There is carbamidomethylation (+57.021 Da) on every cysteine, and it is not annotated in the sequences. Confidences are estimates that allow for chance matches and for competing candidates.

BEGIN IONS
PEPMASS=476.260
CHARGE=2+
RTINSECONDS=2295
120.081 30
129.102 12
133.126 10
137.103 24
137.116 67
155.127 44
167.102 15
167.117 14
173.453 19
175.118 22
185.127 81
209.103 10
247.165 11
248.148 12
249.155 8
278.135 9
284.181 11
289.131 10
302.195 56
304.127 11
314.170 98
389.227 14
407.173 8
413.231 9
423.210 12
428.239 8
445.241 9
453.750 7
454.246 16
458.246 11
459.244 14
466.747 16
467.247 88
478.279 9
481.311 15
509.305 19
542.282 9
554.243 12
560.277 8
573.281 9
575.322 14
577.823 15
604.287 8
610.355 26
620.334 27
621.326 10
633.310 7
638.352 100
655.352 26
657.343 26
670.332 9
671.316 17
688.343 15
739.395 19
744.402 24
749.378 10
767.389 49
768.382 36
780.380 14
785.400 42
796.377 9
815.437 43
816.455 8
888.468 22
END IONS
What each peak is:
185.127  y1
314.170  y2
657.343  y5
785.400  y6
509.305  b4
638.352  b5
767.389  b6
167.117  y1-H2O
768.382  y6-NH3
620.334  b5-H2O
621.326  b5-NH3
749.378  b6-H2O
481.311  a4
610.355  a5
739.395  a6
467.247  parent-H2O(2+)
Leading candidate: R[Label:13C(6)15N(4)]QTIEER[Label:13C(6)15N(4)]
Match confidence: 0.99
Chemical formula: C25[13C]12H66N6[15N]8O14
Monoisotopic mass: 950.5048 Da
Taxon: Homo sapiens
Observed mass: 950.505 Da

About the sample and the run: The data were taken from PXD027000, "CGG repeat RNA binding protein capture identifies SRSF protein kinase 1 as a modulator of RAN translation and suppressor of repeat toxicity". Sample origin: Homo sapiens. Experimental condition: strain: HEK293T; material: cells; extract: FLAG pull-down of PP7-tagged RNA. Proteolysis was carried out with trypsin. For these measurements the instrument was Orbitrap Fusion and fragmentation was done by HCD.